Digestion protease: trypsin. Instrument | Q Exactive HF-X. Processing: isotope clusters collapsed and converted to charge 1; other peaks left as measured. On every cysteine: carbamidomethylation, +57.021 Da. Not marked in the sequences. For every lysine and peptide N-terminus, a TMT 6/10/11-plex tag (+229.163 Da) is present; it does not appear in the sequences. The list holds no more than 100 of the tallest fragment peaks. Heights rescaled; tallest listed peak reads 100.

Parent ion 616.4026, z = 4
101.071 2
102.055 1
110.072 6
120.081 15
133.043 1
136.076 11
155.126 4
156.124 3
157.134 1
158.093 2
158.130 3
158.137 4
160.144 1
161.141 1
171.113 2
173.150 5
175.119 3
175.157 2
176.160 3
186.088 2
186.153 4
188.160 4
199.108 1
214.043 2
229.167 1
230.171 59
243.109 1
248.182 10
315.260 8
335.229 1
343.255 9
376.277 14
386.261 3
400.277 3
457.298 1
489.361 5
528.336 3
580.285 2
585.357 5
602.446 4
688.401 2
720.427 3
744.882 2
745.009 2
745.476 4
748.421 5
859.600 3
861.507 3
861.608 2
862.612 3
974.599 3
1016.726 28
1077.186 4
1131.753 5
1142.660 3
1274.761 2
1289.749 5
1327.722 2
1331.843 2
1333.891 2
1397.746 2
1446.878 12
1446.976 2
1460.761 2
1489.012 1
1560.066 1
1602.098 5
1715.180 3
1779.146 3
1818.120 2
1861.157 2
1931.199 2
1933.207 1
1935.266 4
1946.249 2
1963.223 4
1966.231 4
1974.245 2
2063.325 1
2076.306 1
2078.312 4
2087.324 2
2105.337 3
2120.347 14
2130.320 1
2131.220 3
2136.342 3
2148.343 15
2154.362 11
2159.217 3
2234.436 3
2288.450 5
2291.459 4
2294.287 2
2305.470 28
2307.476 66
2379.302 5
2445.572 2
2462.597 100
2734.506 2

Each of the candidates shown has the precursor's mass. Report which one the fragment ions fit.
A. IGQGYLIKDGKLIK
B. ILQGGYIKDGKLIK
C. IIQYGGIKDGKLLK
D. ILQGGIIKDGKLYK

A, which is IGQGYLIKDGKLIK. Matched fragment ions of the b and y series: 24 for A, 17 for B, 17 for C and 4 for D.

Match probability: 99%
Fragment annotation: 376.277 (y(1)), 489.361 (y(2)), 602.446 (y(3)), 1016.726 (y(5)), 1131.753 (y(6)), 1489.012 (y(7)), 745.009 (y(7)++), 1602.098 (y(8)), 1715.180 (y(9)), 1935.266 (y(11)), 2063.325 (y(12)), 2120.347 (y(13)), 343.255 (b(1)), 400.277 (b(2)), 528.336 (b(3)), 585.357 (b(4)), 748.421 (b(5)), 861.507 (b(6)), 974.599 (b(7)), 1331.843 (b(8)), 1446.878 (b(9)), 1861.157 (b(11)), 1974.245 (b(12)), 2087.324 (b(13)), 315.260 (a(1)), 720.427 (a(5)), 1946.249 (a(12)), 2462.597 (prec), 243.109 (internal-GQG), 101.071 (imm. Q), 136.076 (imm. Y), 230.171 (cleaved tag)